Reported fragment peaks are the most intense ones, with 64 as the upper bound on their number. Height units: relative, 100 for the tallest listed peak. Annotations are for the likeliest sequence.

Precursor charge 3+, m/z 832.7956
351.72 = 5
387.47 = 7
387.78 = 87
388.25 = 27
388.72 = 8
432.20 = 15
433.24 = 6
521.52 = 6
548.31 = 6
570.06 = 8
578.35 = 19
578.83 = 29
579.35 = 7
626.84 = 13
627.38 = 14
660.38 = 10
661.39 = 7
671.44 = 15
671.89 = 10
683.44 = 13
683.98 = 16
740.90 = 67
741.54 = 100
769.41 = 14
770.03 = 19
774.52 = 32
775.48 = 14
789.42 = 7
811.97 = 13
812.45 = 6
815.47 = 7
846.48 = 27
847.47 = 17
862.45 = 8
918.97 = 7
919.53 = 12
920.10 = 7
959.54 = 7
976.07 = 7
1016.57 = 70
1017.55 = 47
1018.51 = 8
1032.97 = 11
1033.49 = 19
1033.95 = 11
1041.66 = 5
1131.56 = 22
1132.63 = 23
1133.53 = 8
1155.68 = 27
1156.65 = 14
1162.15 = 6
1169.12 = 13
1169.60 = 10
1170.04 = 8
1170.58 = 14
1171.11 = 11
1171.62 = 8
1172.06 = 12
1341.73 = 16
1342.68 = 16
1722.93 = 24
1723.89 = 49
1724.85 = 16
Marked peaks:
| m/z | ion |
|---|---|
| 432.20 | y4 |
| 660.38 | y6 |
| 789.42 | y7 |
| 846.48 | y8 |
| 959.54 | y9 |
| 1016.57 | y10 |
| 1131.56 | y11 |
| 1341.73 | y13 |
| 671.44 | y13 2+ |
| 1722.93 | y17 |
| 862.45 | y17 2+ |
| 774.52 | b4 |
| 387.78 | b4 2+ |
| 1041.66 | b7 |
| 521.52 | b7 2+ |
| 1155.68 | b8 |
| 578.83 | b8 2+ |
| 626.84 | b9 2+ |
| 683.44 | b10 2+ |
| 740.90 | b11 2+ |
| 769.41 | b12 2+ |
| 918.97 | b15 2+ |
| 1033.49 | b17 2+ |
| 433.24 | y4 isotope |
| 775.48 | b4 isotope |
| 847.47 | y8 isotope |
| 1017.55 | y10 isotope |
| 1156.65 | b8 isotope |
| 1342.68 | y13 isotope |
Ranked matches:
* [TMTpro]-RVVDPLGNPIDGLGEIDTVGR | firm, 99%
Molecular formula: C102[13C]7H183N29[15N]2O35
Intensity explained: 56%
Bond coverage: 11 of 20
Protein: ATP synthase subunit alpha (atpA, A0A291QG55)
Protein positions: 110-130
Observed mass: 2495.365 Da
Cleavage: one end was not made by the enzyme

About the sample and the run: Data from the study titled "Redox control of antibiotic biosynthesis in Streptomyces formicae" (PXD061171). This one is from Streptomyces formicae. Protease: trypsin. The spectra come from Orbitrap Eclipse, and fragmentation was by CID. Expect fragment mass errors of up to 0.5 m/z.